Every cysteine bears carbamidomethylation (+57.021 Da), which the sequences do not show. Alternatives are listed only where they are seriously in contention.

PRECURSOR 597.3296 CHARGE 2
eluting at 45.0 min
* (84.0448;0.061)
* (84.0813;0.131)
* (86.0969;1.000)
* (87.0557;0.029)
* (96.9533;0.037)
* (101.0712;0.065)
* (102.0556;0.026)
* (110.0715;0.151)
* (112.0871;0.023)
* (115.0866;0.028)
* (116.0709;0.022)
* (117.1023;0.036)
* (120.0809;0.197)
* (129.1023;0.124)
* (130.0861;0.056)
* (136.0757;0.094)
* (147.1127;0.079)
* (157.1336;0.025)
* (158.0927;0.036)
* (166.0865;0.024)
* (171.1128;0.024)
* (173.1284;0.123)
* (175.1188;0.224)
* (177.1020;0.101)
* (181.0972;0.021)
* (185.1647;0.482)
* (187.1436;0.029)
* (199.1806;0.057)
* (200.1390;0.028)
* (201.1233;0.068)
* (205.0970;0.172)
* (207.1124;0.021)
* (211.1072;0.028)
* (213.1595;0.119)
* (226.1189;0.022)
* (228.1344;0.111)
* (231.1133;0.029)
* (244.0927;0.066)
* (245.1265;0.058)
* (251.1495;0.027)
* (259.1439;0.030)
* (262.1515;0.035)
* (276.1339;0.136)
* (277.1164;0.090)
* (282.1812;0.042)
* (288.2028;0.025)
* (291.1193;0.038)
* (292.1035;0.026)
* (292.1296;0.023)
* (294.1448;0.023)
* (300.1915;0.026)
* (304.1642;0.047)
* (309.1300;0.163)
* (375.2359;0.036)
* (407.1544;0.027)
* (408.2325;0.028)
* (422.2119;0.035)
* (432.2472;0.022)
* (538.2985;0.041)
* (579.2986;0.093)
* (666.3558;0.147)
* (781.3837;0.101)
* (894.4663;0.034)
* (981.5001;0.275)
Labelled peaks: y1+ (175.1188) | y2+ (262.1515) | y3+ (375.2359) | y4+ (538.2985) | y5+ (666.3558) | y6+ (781.3837) | y7+ (894.4663) | y8+ (981.5001) | b2+ (213.1595) | b3+ (300.1915) | y1-NH3+ (158.0927) | y2-NH3+ (245.1265) | b3-H2O+ (282.1812) | a2+ (185.1647) | int(SL-CO) (173.1284) | int(SL) (201.1233) | int(DQ) (244.0927) | int(QY) (292.1296) | int(DQY) (407.1544) | imm. Q-NH3 (84.0448) | imm. L/I (86.0969) | imm. Q (101.0712) | imm. R-NH3 (112.0871) | imm. Y (136.0757)
Shortlist: {"LVSLDQYISR": "99%"}
Mods: none
Molecular formula: C53H88N14O17
Monoisotopic mass: 1192.6452 Da
Mass error: -0.5 ppm
Intensity explained: 57%
Order taken from the database: L1-V2

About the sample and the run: Enzyme: trypsin. The technique used to fragment the peptides was HCD.